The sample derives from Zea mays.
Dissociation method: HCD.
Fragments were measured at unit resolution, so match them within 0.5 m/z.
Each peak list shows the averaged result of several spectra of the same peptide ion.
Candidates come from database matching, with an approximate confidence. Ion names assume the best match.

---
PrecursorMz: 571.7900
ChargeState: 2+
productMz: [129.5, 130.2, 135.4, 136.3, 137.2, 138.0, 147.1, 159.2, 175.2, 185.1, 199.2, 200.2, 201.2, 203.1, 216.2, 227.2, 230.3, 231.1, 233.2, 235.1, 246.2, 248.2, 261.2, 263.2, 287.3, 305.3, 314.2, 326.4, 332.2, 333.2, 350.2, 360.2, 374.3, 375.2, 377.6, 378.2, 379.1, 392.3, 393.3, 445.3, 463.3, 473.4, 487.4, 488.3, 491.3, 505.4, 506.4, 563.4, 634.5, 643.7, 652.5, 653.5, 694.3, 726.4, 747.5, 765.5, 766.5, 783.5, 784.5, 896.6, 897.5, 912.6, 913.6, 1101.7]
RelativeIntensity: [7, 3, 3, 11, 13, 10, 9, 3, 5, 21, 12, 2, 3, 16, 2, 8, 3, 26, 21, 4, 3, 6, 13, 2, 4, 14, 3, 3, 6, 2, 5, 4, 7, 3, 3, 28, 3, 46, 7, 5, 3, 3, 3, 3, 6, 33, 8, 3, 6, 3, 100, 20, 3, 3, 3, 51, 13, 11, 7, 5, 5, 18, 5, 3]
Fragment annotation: y6 652.5 | y7 765.5 | y4 392.3 | y5 505.4 | b3 378.2 | b2 231.1 | y6 iso1 653.5 | y8 912.6 | a2 203.1 | y3 305.3 | y7 iso1 766.5 | y1 147.1 | y5 iso1 506.4 | y4 iso1 393.3 | y6-18 634.5 | y2 248.2 | b4 491.3 | y8 iso1 913.6 | a3 350.2 | b3-18 360.2 | y3-18 287.3 | y2-18 230.3 | b3 iso1 379.1 | y7-18 747.5 | y1-17 130.2 | y5-17 488.3 | y5-18 487.4 | b4-18 473.4 | a4 463.3
Matches:
  DDFLFISGTK 99%
Mods: none | Chemical formula: C53H79N11O17 | Matched intensity: 67% | Backbone bonds with an ion: 8 of 9 | Order taken from the database: none